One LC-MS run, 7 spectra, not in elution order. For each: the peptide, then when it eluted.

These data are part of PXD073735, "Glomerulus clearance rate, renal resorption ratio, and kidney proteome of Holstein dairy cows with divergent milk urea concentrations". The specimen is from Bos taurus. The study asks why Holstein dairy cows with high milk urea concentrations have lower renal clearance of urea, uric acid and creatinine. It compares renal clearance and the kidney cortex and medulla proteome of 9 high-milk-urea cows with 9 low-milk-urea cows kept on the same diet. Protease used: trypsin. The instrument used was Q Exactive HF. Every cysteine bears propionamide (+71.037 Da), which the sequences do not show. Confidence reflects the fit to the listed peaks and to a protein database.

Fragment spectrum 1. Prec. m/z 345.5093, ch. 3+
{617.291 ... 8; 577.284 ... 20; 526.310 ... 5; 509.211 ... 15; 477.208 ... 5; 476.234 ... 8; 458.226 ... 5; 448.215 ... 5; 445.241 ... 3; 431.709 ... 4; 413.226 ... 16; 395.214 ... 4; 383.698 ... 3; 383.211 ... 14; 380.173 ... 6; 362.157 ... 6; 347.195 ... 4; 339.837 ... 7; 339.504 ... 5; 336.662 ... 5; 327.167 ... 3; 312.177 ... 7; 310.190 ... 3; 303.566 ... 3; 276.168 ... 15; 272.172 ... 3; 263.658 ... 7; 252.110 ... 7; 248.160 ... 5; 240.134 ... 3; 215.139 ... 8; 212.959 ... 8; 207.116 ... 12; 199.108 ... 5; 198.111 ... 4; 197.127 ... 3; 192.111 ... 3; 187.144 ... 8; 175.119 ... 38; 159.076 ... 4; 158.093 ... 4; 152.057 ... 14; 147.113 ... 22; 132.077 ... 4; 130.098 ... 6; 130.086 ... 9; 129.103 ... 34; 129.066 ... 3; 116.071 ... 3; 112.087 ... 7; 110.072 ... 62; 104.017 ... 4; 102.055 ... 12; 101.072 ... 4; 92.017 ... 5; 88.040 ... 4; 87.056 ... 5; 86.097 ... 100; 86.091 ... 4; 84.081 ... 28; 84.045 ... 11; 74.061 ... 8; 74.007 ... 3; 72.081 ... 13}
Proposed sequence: HNQELHTR - firm, 99%
What each peak is:
{617.291 ... 8 = ?; 577.284 ... 20 = ?; 526.310 ... 5 = y4; 509.211 ... 15 = b4; 477.208 ... 5 = ?; 476.234 ... 8 = ?; 458.226 ... 5 = ?; 448.215 ... 5 = ?; 445.241 ... 3 = ?; 431.709 ... 4 = ?; 413.226 ... 16 = y3; 395.214 ... 4 = y3-H2O; 383.698 ... 3 = y6-NH3²⁺; 383.211 ... 14 = ?; 380.173 ... 6 = ?; 362.157 ... 6 = b3-H2O; 347.195 ... 4 = ?; 339.837 ... 7 = precursor-NH3³⁺; 339.504 ... 5 = precursor-H2O³⁺; 336.662 ... 5 = ?; 327.167 ... 3 = ?; 312.177 ... 7 = ?; 310.190 ... 3 = ?; 303.566 ... 3 = ?; 276.168 ... 15 = y2; 272.172 ... 3 = ?; 263.658 ... 7 = y4²⁺; 252.110 ... 7 = b2; 248.160 ... 5 = ?; 240.134 ... 3 = ?; 215.139 ... 8 = ?; 212.959 ... 8 = ?; 207.116 ... 12 = y3²⁺; 199.108 ... 5 = ?; 198.111 ... 4 = y3-H2O²⁺; 197.127 ... 3 = ?; 192.111 ... 3 = ?; 187.144 ... 8 = ?; 175.119 ... 38 = y1; 159.076 ... 4 = ?; 158.093 ... 4 = y1-NH3; 152.057 ... 14 = ?; 147.113 ... 22 = ?; 132.077 ... 4 = ?; 130.098 ... 6 = ?; 130.086 ... 9 = ?; 129.103 ... 34 = ?; 129.066 ... 3 = ?; 116.071 ... 3 = ?; 112.087 ... 7 = imm(R-NH3); 110.072 ... 62 = imm(H); 104.017 ... 4 = ?; 102.055 ... 12 = imm(E); 101.072 ... 4 = imm(Q); 92.017 ... 5 = ?; 88.040 ... 4 = ?; 87.056 ... 5 = imm(N); 86.097 ... 100 = imm(L/I); 86.091 ... 4 = ?; 84.081 ... 28 = ?; 84.045 ... 11 = imm(E-H2O); 74.061 ... 8 = imm(T); 74.007 ... 3 = ?; 72.081 ... 13 = ?}
RT (min): 8.1

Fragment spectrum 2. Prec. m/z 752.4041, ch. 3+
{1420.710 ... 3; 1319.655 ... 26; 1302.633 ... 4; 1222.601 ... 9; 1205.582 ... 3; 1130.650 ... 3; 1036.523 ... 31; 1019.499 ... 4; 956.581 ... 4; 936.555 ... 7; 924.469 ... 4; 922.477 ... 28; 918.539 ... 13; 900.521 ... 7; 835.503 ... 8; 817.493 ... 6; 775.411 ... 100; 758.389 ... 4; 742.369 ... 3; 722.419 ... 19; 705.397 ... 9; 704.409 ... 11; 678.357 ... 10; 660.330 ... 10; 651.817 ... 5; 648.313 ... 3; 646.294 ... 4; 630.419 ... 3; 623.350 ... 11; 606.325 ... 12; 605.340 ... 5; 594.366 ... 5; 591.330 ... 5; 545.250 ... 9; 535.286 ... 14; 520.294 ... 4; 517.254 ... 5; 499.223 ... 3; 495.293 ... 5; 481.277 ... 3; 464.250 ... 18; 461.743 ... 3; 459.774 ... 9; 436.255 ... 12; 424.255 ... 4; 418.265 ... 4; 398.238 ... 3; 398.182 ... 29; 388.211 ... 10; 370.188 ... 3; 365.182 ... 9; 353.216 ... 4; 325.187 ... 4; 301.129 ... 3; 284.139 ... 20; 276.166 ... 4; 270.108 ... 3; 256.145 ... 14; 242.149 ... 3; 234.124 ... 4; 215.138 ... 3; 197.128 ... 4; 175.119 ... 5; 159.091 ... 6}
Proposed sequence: QPVGVAAVITPWNFPSAMITR - firm, 99%
What each peak is:
{1420.710 ... 3 = y12; 1319.655 ... 26 = y11; 1302.633 ... 4 = y11-NH3; 1222.601 ... 9 = y10; 1205.582 ... 3 = y10-NH3; 1130.650 ... 3 = ?; 1036.523 ... 31 = y9; 1019.499 ... 4 = y9-NH3; 956.581 ... 4 = ?; 936.555 ... 7 = b10; 924.469 ... 4 = ?; 922.477 ... 28 = y8; 918.539 ... 13 = b10-H2O; 900.521 ... 7 = ?; 835.503 ... 8 = b9; 817.493 ... 6 = b9-H2O; 775.411 ... 100 = y7; 758.389 ... 4 = y7-NH3; 742.369 ... 3 = ?; 722.419 ... 19 = b8; 705.397 ... 9 = b8-NH3; 704.409 ... 11 = b8-H2O; 678.357 ... 10 = y6; 660.330 ... 10 = y11²⁺; 651.817 ... 5 = y11-NH3²⁺; 648.313 ... 3 = ?; 646.294 ... 4 = ?; 630.419 ... 3 = ?; 623.350 ... 11 = b7; 606.325 ... 12 = b7-NH3; 605.340 ... 5 = b7-H2O; 594.366 ... 5 = ?; 591.330 ... 5 = y5; 545.250 ... 9 = internal PWNF; 535.286 ... 14 = b6-NH3; 520.294 ... 4 = y4; 517.254 ... 5 = ?; 499.223 ... 3 = ?; 495.293 ... 5 = internal PVGVAA; 481.277 ... 3 = b5; 464.250 ... 18 = b5-NH3; 461.743 ... 3 = y8²⁺; 459.774 ... 9 = ?; 436.255 ... 12 = ?; 424.255 ... 4 = internal PVGVA; 418.265 ... 4 = ?; 398.238 ... 3 = ?; 398.182 ... 29 = internal PWN; 388.211 ... 10 = y7²⁺; 370.188 ... 3 = ?; 365.182 ... 9 = b4-NH3; 353.216 ... 4 = internal PVGV; 325.187 ... 4 = b3; 301.129 ... 3 = internal WN; 284.139 ... 20 = internal PW; 276.166 ... 4 = y2; 270.108 ... 3 = ?; 256.145 ... 14 = internal PW-CO; 242.149 ... 3 = internal VAA; 234.124 ... 4 = ?; 215.138 ... 3 = internal IT; 197.128 ... 4 = internal PV; 175.119 ... 5 = y1; 159.091 ... 6 = imm(W)}
RT (min): 81.2

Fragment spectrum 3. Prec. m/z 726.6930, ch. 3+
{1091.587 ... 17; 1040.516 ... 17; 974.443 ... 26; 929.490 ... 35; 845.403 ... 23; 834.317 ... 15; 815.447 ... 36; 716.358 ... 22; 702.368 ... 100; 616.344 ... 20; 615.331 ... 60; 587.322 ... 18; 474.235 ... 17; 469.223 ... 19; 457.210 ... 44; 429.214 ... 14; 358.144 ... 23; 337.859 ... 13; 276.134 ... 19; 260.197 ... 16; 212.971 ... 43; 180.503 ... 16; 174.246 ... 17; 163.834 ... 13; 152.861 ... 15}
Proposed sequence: QM[+15.9949]VVLEEEFQNISPEELK - firm, 99%
What each peak is:
{1091.587 ... 17 = ?; 1040.516 ... 17 = y9-NH3; 974.443 ... 26 = b8; 929.490 ... 35 = y8; 845.403 ... 23 = b7; 834.317 ... 15 = ?; 815.447 ... 36 = y7; 716.358 ... 22 = b6; 702.368 ... 100 = y6; 616.344 ... 20 = ?; 615.331 ... 60 = y5; 587.322 ... 18 = b5; 474.235 ... 17 = b4; 469.223 ... 19 = internal PEEL; 457.210 ... 44 = b4-NH3; 429.214 ... 14 = ?; 358.144 ... 23 = b3-NH3; 337.859 ... 13 = ?; 276.134 ... 19 = internal FQ; 260.197 ... 16 = y2; 212.971 ... 43 = ?; 180.503 ... 16 = ?; 174.246 ... 17 = ?; 163.834 ... 13 = ?; 152.861 ... 15 = ?}
RT (min): 69.8

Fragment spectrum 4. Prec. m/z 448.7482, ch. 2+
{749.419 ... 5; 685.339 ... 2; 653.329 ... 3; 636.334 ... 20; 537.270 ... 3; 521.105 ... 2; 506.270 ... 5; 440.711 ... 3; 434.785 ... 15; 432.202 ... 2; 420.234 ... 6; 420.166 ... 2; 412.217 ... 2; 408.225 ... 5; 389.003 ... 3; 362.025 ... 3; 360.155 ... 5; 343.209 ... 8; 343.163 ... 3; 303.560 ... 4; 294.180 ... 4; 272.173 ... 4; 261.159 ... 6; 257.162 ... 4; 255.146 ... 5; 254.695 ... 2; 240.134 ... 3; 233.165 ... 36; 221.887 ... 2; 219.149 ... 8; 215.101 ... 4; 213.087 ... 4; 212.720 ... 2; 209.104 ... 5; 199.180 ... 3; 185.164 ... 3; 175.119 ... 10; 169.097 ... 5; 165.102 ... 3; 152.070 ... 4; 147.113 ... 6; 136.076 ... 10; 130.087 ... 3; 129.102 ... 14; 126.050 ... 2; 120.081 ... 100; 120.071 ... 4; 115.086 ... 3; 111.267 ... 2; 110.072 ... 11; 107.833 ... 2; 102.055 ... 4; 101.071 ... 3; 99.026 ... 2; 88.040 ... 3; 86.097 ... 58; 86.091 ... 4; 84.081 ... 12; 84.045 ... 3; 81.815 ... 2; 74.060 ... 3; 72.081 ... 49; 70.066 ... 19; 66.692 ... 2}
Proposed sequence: FLVENFK - firm, 99%
What each peak is:
{749.419 ... 5 = y6; 685.339 ... 2 = ?; 653.329 ... 3 = ?; 636.334 ... 20 = y5; 537.270 ... 3 = y4; 521.105 ... 2 = ?; 506.270 ... 5 = ?; 440.711 ... 3 = ?; 434.785 ... 15 = ?; 432.202 ... 2 = ?; 420.234 ... 6 = ?; 420.166 ... 2 = ?; 412.217 ... 2 = ?; 408.225 ... 5 = y3; 389.003 ... 3 = ?; 362.025 ... 3 = ?; 360.155 ... 5 = ?; 343.209 ... 8 = ?; 343.163 ... 3 = internal VEN; 303.560 ... 4 = ?; 294.180 ... 4 = y2; 272.173 ... 4 = ?; 261.159 ... 6 = b2; 257.162 ... 4 = ?; 255.146 ... 5 = ?; 254.695 ... 2 = ?; 240.134 ... 3 = ?; 233.165 ... 36 = a2; 221.887 ... 2 = ?; 219.149 ... 8 = ?; 215.101 ... 4 = ?; 213.087 ... 4 = ?; 212.720 ... 2 = ?; 209.104 ... 5 = ?; 199.180 ... 3 = ?; 185.164 ... 3 = ?; 175.119 ... 10 = ?; 169.097 ... 5 = ?; 165.102 ... 3 = ?; 152.070 ... 4 = ?; 147.113 ... 6 = y1; 136.076 ... 10 = ?; 130.087 ... 3 = y1-NH3; 129.102 ... 14 = y1-H2O; 126.050 ... 2 = ?; 120.081 ... 100 = imm(F); 120.071 ... 4 = ?; 115.086 ... 3 = ?; 111.267 ... 2 = ?; 110.072 ... 11 = ?; 107.833 ... 2 = ?; 102.055 ... 4 = imm(E); 101.071 ... 3 = ?; 99.026 ... 2 = ?; 88.040 ... 3 = ?; 86.097 ... 58 = imm(L/I); 86.091 ... 4 = ?; 84.081 ... 12 = imm(K-NH3); 84.045 ... 3 = imm(E-H2O); 81.815 ... 2 = ?; 74.060 ... 3 = ?; 72.081 ... 49 = imm(V); 70.066 ... 19 = ?; 66.692 ... 2 = ?}
RT (min): 51.7

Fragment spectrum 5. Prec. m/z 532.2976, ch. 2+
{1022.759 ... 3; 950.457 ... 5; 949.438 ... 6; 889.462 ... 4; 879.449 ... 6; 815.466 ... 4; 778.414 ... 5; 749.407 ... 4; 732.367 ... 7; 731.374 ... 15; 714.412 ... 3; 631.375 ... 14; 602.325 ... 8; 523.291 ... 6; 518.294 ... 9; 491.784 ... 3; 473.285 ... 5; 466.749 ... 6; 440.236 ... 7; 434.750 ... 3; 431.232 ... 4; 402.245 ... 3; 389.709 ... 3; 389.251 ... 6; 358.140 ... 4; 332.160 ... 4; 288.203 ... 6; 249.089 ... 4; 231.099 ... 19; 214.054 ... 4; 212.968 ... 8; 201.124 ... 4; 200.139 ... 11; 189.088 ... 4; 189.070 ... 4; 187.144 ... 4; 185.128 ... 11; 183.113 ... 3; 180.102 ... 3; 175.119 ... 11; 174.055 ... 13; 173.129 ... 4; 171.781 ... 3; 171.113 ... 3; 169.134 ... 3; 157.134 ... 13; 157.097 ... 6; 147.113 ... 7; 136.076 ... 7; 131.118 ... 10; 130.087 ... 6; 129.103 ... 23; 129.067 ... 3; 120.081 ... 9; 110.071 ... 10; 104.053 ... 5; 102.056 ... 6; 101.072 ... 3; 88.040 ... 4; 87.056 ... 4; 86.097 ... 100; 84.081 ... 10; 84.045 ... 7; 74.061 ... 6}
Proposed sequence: LATM[+15.9949]LETLR - good, 90%
What each peak is:
{1022.759 ... 3 = ?; 950.457 ... 5 = ?; 949.438 ... 6 = ?; 889.462 ... 4 = b8; 879.449 ... 6 = y7; 815.466 ... 4 = y7-CH4SO; 778.414 ... 5 = y6; 749.407 ... 4 = ?; 732.367 ... 7 = ?; 731.374 ... 15 = ?; 714.412 ... 3 = y6-CH4SO; 631.375 ... 14 = y5; 602.325 ... 8 = ?; 523.291 ... 6 = precursor-H2O²⁺; 518.294 ... 9 = y4; 491.784 ... 3 = ?; 473.285 ... 5 = ?; 466.749 ... 6 = y8-H2O²⁺; 440.236 ... 7 = y7²⁺; 434.750 ... 3 = ?; 431.232 ... 4 = y7-H2O²⁺; 402.245 ... 3 = ?; 389.709 ... 3 = y6²⁺; 389.251 ... 6 = y3; 358.140 ... 4 = ?; 332.160 ... 4 = ?; 288.203 ... 6 = y2; 249.089 ... 4 = internal TM[+15.9949]; 231.099 ... 19 = internal ET; 214.054 ... 4 = ?; 212.968 ... 8 = ?; 201.124 ... 4 = ?; 200.139 ... 11 = ?; 189.088 ... 4 = ?; 189.070 ... 4 = ?; 187.144 ... 4 = ?; 185.128 ... 11 = b2; 183.113 ... 3 = ?; 180.102 ... 3 = ?; 175.119 ... 11 = y1; 174.055 ... 13 = ?; 173.129 ... 4 = ?; 171.781 ... 3 = ?; 171.113 ... 3 = ?; 169.134 ... 3 = ?; 157.134 ... 13 = a2; 157.097 ... 6 = ?; 147.113 ... 7 = ?; 136.076 ... 7 = ?; 131.118 ... 10 = ?; 130.087 ... 6 = ?; 129.103 ... 23 = ?; 129.067 ... 3 = ?; 120.081 ... 9 = ?; 110.071 ... 10 = ?; 104.053 ... 5 = imm(M); 102.056 ... 6 = imm(E); 101.072 ... 3 = ?; 88.040 ... 4 = ?; 87.056 ... 4 = ?; 86.097 ... 100 = imm(L/I); 84.081 ... 10 = ?; 84.045 ... 7 = imm(E-H2O); 74.061 ... 6 = imm(T)}
RT (min): 39.4

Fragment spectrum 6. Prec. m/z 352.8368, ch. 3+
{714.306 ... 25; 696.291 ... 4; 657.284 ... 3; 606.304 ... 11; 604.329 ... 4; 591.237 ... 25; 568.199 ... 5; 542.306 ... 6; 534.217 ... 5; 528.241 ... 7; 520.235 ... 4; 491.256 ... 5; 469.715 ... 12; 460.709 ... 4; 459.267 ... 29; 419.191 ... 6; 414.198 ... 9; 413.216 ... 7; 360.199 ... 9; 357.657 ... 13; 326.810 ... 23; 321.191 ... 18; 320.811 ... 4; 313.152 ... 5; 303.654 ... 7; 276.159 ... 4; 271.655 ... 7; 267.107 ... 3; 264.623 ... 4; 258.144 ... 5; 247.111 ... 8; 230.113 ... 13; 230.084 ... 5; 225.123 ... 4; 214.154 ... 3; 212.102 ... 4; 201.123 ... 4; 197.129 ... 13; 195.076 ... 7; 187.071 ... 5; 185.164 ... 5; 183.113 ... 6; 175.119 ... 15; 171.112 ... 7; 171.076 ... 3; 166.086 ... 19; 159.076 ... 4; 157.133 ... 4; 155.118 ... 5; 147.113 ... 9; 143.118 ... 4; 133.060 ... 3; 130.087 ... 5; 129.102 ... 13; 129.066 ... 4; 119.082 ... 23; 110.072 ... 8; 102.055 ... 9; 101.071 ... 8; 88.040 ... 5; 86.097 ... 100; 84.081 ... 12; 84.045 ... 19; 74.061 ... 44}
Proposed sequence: TQLGEDHEK - firm, 99%
What each peak is:
{714.306 ... 25 = y6; 696.291 ... 4 = y6-H2O; 657.284 ... 3 = y5; 606.304 ... 11 = ?; 604.329 ... 4 = ?; 591.237 ... 25 = ?; 568.199 ... 5 = ?; 542.306 ... 6 = ?; 534.217 ... 5 = ?; 528.241 ... 7 = y4; 520.235 ... 4 = ?; 491.256 ... 5 = ?; 469.715 ... 12 = y8-NH3²⁺; 460.709 ... 4 = ?; 459.267 ... 29 = ?; 419.191 ... 6 = ?; 414.198 ... 9 = y7²⁺; 413.216 ... 7 = y3; 360.199 ... 9 = ?; 357.657 ... 13 = y6²⁺; 326.810 ... 23 = ?; 321.191 ... 18 = ?; 320.811 ... 4 = ?; 313.152 ... 5 = ?; 303.654 ... 7 = ?; 276.159 ... 4 = y2; 271.655 ... 7 = ?; 267.107 ... 3 = internal HE; 264.623 ... 4 = y4²⁺; 258.144 ... 5 = y2-H2O; 247.111 ... 8 = ?; 230.113 ... 13 = b2; 230.084 ... 5 = ?; 225.123 ... 4 = ?; 214.154 ... 3 = ?; 212.102 ... 4 = b2-H2O; 201.123 ... 4 = ?; 197.129 ... 13 = ?; 195.076 ... 7 = ?; 187.071 ... 5 = internal GE; 185.164 ... 5 = ?; 183.113 ... 6 = ?; 175.119 ... 15 = ?; 171.112 ... 7 = internal LG; 171.076 ... 3 = ?; 166.086 ... 19 = ?; 159.076 ... 4 = internal GE-CO; 157.133 ... 4 = ?; 155.118 ... 5 = ?; 147.113 ... 9 = y1; 143.118 ... 4 = internal LG-CO; 133.060 ... 3 = ?; 130.087 ... 5 = y1-NH3; 129.102 ... 13 = y1-H2O; 129.066 ... 4 = ?; 119.082 ... 23 = ?; 110.072 ... 8 = imm(H); 102.055 ... 9 = imm(E); 101.071 ... 8 = imm(Q); 88.040 ... 5 = imm(D); 86.097 ... 100 = imm(L/I); 84.081 ... 12 = imm(K-NH3); 84.045 ... 19 = imm(E-H2O); 74.061 ... 44 = y1²⁺}
RT (min): 9.4

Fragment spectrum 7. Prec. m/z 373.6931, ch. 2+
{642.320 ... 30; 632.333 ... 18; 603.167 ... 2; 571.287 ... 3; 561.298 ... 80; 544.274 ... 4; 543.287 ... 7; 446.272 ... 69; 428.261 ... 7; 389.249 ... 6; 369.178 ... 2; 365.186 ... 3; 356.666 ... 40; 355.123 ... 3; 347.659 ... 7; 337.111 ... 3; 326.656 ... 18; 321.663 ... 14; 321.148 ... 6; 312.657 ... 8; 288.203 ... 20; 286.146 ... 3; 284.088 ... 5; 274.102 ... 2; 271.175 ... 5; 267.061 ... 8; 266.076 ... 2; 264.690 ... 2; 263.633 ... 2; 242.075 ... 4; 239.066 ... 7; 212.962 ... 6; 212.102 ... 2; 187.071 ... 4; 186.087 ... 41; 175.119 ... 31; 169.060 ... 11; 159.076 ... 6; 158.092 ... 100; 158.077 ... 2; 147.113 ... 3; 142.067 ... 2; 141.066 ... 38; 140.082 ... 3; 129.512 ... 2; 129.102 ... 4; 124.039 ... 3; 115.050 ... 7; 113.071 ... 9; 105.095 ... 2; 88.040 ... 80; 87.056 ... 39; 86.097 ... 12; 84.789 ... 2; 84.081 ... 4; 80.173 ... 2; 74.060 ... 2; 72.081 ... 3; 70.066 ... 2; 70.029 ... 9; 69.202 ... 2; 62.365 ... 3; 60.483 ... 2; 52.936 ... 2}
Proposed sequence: NADGTIR - firm, 99%
What each peak is:
{642.320 ... 30 = ?; 632.333 ... 18 = y6; 603.167 ... 2 = ?; 571.287 ... 3 = ?; 561.298 ... 80 = y5; 544.274 ... 4 = y5-NH3; 543.287 ... 7 = y5-H2O; 446.272 ... 69 = y4; 428.261 ... 7 = y4-H2O; 389.249 ... 6 = y3; 369.178 ... 2 = ?; 365.186 ... 3 = ?; 356.666 ... 40 = ?; 355.123 ... 3 = ?; 347.659 ... 7 = ?; 337.111 ... 3 = ?; 326.656 ... 18 = ?; 321.663 ... 14 = ?; 321.148 ... 6 = ?; 312.657 ... 8 = ?; 288.203 ... 20 = y2; 286.146 ... 3 = ?; 284.088 ... 5 = b3-NH3; 274.102 ... 2 = internal DGT; 271.175 ... 5 = y2-NH3; 267.061 ... 8 = ?; 266.076 ... 2 = ?; 264.690 ... 2 = ?; 263.633 ... 2 = ?; 242.075 ... 4 = ?; 239.066 ... 7 = ?; 212.962 ... 6 = ?; 212.102 ... 2 = ?; 187.071 ... 4 = internal AD; 186.087 ... 41 = b2; 175.119 ... 31 = y1; 169.060 ... 11 = b2-NH3; 159.076 ... 6 = internal GT; 158.092 ... 100 = a2; 158.077 ... 2 = ?; 147.113 ... 3 = ?; 142.067 ... 2 = internal GT-H2O M+1; 141.066 ... 38 = internal GT-H2O; 140.082 ... 3 = ?; 129.512 ... 2 = ?; 129.102 ... 4 = ?; 124.039 ... 3 = ?; 115.050 ... 7 = ?; 113.071 ... 9 = ?; 105.095 ... 2 = ?; 88.040 ... 80 = imm(D); 87.056 ... 39 = a1; 86.097 ... 12 = imm(L/I); 84.789 ... 2 = ?; 84.081 ... 4 = ?; 80.173 ... 2 = ?; 74.060 ... 2 = imm(T); 72.081 ... 3 = ?; 70.066 ... 2 = ?; 70.029 ... 9 = ?; 69.202 ... 2 = ?; 62.365 ... 3 = ?; 60.483 ... 2 = ?; 52.936 ... 2 = ?}
RT (min): 9.5